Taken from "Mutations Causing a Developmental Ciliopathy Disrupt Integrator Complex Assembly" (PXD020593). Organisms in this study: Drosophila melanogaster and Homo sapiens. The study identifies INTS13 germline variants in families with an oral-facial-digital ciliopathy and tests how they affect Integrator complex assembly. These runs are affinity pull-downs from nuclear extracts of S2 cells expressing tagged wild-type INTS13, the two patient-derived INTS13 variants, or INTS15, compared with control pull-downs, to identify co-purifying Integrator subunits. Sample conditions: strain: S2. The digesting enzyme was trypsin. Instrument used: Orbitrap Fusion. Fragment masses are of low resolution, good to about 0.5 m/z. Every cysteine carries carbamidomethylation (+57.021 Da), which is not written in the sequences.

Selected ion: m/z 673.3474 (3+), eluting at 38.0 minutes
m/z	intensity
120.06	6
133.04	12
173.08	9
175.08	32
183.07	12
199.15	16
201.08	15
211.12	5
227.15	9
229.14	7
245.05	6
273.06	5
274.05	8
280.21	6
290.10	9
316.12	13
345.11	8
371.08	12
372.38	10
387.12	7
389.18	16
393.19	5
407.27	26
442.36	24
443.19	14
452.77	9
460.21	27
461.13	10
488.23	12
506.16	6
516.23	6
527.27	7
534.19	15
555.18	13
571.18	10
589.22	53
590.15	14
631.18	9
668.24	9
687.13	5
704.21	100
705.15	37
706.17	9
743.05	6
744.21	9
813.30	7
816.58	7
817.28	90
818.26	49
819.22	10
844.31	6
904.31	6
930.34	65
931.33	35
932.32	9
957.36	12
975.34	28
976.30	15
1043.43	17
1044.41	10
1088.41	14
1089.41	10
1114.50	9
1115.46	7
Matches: {"LSADFPLCALLIDEAVDR": "confident, 99%"}
Mods: only the fixed ones; Molecular formula: C89H144N22O29S; Calculated monoisotopic mass: 2017.0190 Da; Matched intensity: 79%; Observed mass: 2017.020 Da
Explained peaks: 175.08 y1; 290.10 y2; 389.18 y3; 460.21 y4; 589.22 y5; 704.21 y6; 817.28 y7; 930.34 y8; 1043.43 y9; 1114.50 y10; 743.05 y13^2; 816.58 y14^2; 201.08 b2; 387.12 b4; 534.19 b5; 631.18 b6; 316.12 b6^2; 744.21 b7; 904.31 b8; 452.77 b8^2; 975.34 b9; 488.23 b9^2; 1088.41 b10; 273.06 y2-NH3; 371.08 y3-H2O; 571.18 y5-H2O; 687.13 y6-NH3; 183.07 b2-H2O; 516.23 b5-H2O; 957.36 b9-H2O; 173.08 a2; 506.16 a5; 120.06 immonium F; 461.13 y4 iso1; 590.15 y5 iso1; 705.15 y6 iso1; 818.26 y7 iso1; 931.33 y8 iso1; 976.30 b9 iso1; 1044.41 y9 iso1; 1089.41 b10 iso1; 1115.46 y10 iso1